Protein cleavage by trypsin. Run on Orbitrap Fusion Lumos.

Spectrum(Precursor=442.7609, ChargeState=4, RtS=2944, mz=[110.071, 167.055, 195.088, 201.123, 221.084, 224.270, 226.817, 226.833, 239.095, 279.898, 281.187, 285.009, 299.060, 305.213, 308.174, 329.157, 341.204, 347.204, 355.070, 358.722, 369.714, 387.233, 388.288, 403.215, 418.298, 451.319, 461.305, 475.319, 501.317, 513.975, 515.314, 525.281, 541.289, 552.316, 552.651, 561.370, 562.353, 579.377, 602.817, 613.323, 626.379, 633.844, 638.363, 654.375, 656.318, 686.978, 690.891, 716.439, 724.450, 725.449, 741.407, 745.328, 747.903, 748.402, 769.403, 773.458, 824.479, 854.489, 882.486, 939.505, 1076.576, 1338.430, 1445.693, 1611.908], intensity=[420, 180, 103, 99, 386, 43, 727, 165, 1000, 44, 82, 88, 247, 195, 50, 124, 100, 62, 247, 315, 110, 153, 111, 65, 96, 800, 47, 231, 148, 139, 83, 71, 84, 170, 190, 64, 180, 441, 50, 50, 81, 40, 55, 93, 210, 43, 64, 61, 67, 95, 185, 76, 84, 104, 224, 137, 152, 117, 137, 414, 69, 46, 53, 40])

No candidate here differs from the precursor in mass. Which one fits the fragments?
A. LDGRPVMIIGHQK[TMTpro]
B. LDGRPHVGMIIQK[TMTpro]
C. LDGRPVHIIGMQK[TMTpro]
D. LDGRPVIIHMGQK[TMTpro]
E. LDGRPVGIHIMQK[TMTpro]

A (LDGRPVMIIGHQK[TMTpro]). b and y ions matched: 11 for A, 5 for B, 5 for C, 5 for D and 5 for E.

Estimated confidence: 0.99
Fragment assignments:
- 451.319: y1
- 579.377: y2
- 716.439: y3
- 358.722: y3²⁺
- 773.458: y4
- 387.233: y4²⁺
- 513.975: y11³⁺
- 552.316: y12³⁺
- 638.363: b6
- 769.403: b7
- 882.486: b8
- 561.370: y2-H2O
- 562.353: y2-NH3
- 201.123: a2
- 741.407: a7
- 854.489: a8
- 308.174: int IGH
- 329.157: int DGR
- 110.071: imm. H
- 305.213: tag ion
- 552.651: y12³⁺ M+1